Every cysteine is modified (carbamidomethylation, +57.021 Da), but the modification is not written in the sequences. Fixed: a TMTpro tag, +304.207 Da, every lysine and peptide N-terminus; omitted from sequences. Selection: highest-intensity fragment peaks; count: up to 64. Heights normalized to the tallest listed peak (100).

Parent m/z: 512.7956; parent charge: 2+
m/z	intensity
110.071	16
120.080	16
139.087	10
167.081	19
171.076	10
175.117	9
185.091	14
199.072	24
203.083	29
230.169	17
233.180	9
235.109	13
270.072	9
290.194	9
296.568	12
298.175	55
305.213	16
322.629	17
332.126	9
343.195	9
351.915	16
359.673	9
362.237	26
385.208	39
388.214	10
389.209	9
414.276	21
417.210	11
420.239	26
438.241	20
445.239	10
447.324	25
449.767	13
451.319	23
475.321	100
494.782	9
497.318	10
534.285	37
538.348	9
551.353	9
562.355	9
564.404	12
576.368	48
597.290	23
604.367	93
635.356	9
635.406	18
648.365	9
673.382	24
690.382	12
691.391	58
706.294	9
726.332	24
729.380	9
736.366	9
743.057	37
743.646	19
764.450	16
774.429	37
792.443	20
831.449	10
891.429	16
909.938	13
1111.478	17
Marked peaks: 475.321 = b2, 604.367 = b3, 691.391 = b4, 576.368 = a3, 774.429 = b5-H2O, 362.237 = b1, 447.324 = a2, 673.382 = b4-H2O, 792.443 = b5, 305.213 = tag ion, 764.450 = a5
Top hit: GLESTTL [0.85]
Molecular formula: C38[13C]7H78N8[15N]2O16
Calculated mass: 1023.5773 Da
Error: -0.6 ppm
Backbone bonds with an ion: 5 of 6
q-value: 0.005
Species: Homo sapiens
Neutral mass: 1023.577 Da
Specificity: one end was not made by the enzyme

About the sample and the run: Species of origin: Homo sapiens. Proteins were cut into peptides with trypsin. Instrument = Orbitrap Astral; fragmentation = HCD.